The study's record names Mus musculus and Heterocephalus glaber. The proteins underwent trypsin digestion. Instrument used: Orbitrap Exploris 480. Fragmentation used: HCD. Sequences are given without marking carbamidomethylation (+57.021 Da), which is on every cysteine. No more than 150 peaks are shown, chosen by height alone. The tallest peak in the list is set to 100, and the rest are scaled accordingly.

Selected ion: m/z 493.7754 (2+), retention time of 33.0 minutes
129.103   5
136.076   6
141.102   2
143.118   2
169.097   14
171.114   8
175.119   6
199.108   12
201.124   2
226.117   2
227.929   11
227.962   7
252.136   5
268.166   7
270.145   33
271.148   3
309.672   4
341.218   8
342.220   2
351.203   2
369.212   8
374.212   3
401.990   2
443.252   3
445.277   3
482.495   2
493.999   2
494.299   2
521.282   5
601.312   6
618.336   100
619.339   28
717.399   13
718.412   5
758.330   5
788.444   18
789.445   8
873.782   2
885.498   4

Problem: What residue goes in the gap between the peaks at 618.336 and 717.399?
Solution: The gap is 99.063, which matches valine (V), residue mass 99.068.

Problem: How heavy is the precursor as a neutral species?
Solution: M = (m/z − 1.00728) × 2 = 985.536 Da.

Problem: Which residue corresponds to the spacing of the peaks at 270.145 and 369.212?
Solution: The gap amounts to 99.067; the matching residue is valine (V) at residue mass 99.068.

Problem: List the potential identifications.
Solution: TPAVPFAQR
Probability correct: 99%

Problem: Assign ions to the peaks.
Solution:
- 175.12: y1
- 374.21: y3
- 521.28: y4
- 618.34: y5
- 309.67: y5²⁺
- 717.40: y6
- 788.44: y7
- 885.50: y8
- 443.25: y8²⁺
- 199.11: b2
- 270.15: b3
- 369.21: b4
- 601.31: y5-NH3
- 252.14: b3-H2O
- 351.20: b4-H2O
- 171.11: a2
- 341.22: a4
- 141.10: PA-CO internal
- 169.10: PA internal
- 268.17: PAV internal
- 271.15: b3 13C
- 342.22: a4 13C
- 619.34: y5 13C
- 789.45: y7 13C

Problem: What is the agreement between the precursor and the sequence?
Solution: Against the calculated m/z of 493.7745, the error is +1.8 ppm.

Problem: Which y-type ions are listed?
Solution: y1, y3, y4, y5, y6, y7 and y8.

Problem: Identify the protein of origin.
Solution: Alpha-methylacyl-CoA racemase (AMACR, G5BQ98, Heterocephalus glaber), residues 334 to 342.